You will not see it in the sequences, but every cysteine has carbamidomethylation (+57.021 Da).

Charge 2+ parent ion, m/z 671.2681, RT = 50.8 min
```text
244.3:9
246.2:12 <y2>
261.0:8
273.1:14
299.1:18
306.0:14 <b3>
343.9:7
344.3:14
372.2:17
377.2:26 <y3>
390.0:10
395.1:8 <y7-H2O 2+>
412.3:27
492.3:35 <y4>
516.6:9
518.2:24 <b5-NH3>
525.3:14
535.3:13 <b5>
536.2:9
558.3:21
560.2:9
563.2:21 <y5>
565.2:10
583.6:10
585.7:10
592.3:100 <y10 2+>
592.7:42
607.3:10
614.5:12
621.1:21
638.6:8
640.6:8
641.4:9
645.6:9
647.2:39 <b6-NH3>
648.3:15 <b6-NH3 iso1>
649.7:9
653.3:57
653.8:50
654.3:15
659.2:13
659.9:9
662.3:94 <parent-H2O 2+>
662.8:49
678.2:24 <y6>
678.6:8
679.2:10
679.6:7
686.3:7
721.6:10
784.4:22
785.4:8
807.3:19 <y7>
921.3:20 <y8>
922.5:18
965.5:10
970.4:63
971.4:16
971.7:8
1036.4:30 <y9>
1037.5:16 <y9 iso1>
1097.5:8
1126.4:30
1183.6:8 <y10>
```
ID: SAFDNEDADMAR
Estimated probability: 0.99
PTMs: none | Error: -6.4 ppm | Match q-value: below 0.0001 | Residues whose order the peaks leave open: S1-A2, A11-R12

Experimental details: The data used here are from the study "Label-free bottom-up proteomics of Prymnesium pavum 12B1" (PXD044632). Derived from Prymnesium parvum. Sample conditions: strain: 12B1; material: lyophilized cell pellet; extract: tryptic peptides (urea/SDS lysate). The protein sample was treated with trypsin for digestion. Precursors were fragmented using CID; instrument: Orbitrap Fusion. Fragment m/z values are accurate only to about 0.5.